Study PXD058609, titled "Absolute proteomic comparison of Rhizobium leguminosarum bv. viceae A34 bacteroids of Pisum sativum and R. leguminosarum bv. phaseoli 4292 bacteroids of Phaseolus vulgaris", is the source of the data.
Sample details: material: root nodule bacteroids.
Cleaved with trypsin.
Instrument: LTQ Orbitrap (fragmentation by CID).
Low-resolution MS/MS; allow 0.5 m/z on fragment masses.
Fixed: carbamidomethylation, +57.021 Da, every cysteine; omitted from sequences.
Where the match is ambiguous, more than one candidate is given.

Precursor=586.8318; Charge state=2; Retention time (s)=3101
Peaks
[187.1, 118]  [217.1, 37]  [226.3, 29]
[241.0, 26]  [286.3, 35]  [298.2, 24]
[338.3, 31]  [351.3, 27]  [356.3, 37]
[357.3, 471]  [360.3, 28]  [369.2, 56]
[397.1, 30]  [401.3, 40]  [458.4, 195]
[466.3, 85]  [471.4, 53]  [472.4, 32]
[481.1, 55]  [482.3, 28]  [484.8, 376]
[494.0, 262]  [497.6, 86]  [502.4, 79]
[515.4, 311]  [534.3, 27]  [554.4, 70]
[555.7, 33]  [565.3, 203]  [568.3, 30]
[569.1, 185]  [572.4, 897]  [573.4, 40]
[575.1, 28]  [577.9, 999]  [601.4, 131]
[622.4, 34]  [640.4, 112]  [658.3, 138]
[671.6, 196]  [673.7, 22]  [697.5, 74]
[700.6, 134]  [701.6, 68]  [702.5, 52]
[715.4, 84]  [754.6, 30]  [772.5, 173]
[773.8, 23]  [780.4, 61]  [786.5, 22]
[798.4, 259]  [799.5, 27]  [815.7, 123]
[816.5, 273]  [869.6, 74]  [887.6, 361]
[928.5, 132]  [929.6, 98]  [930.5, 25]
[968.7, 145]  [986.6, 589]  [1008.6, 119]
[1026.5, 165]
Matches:
* SVVDTVGGTPLK, probability 99%
Molecular formula: C51H89N13O18
Error: +3.6 ppm
Matched intensity: 71%
Bonds covered: 9 of 11
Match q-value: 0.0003
Source protein: 2-keto-4-pentenoate hydratase (E0H31_13940, A0A8G2IYC6)
Species: Rhizobium leguminosarum
Measured neutral mass: 1171.649 Da
Order taken from the database: S1-V2, P10-L11
Fragment assignments:
  187.1 b2
  286.3 b3
  357.3 y3
  401.3 b4
  458.4 y4
  494.0 y10++
  502.4 b5
  515.4 y5
  554.4 y6-H2O
  572.4 y6
  577.9 precursor-H2O++
  601.4 b6
  640.4 b7-H2O
  658.3 b7
  671.6 y7
  697.5 b8-H2O
  715.4 b8
  754.6 y8-H2O
  772.5 y8
  798.4 b9-H2O
  799.5 b9-H2O 13C
  816.5 b9
  869.6 y9-H2O
  887.6 y9
  986.6 y10
  1008.6 b11-H2O
  1026.5 b11